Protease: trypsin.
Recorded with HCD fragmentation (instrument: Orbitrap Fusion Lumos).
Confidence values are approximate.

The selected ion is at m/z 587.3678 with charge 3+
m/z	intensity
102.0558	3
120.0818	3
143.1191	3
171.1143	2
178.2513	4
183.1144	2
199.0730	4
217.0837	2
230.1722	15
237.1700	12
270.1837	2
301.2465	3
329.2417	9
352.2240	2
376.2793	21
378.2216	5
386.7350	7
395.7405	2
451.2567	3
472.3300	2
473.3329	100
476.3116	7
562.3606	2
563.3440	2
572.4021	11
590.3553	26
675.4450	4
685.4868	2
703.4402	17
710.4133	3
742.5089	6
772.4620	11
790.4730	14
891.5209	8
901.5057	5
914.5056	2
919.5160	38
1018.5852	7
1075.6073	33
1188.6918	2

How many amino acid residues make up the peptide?
12 amino acid residues.

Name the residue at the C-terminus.
Lysine, i.e. K.

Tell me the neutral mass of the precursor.
With 1.00728 as the proton mass, (m/z − 1.00728) × 3 = 1759.082 Da.

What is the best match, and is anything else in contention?
(tmt)-VFNLSEVGIVPK(tmt) - 0.99

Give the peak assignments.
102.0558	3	Imm-E
120.0818	3	Imm-F
143.1191	3	internal-GI-CO
171.1143	2	internal-GI
178.2513	4	unassigned
183.1144	2	unassigned
199.0730	4	internal-SE-H2O
217.0837	2	internal-SE
230.1722	15	whole tag
237.1700	12	y2++
270.1837	2	internal-VGI
301.2465	3	a1
329.2417	9	b1
352.2240	2	unassigned
376.2793	21	y1
378.2216	5	unassigned
386.7350	7	unassigned
395.7405	2	unassigned
451.2567	3	unassigned
472.3300	2	unassigned
473.3329	100	y2
476.3116	7	b2
562.3606	2	a3
563.3440	2	unassigned
572.4021	11	y3
590.3553	26	b3
675.4450	4	a4
685.4868	2	y4
703.4402	17	b4
710.4133	3	unassigned
742.5089	6	y5
772.4620	11	b5-H2O
790.4730	14	b5
891.5209	8	a6
901.5057	5	b6-H2O
914.5056	2	unassigned
919.5160	38	b6
1018.5852	7	b7
1075.6073	33	b8
1188.6918	2	b9

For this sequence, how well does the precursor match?
Calculation gives m/z 587.3623, hence an error of +9.4 ppm.

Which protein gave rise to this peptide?
Extracellular solute-binding protein family 5 (Dhaf_2550, B8FV68), residues 157 to 168.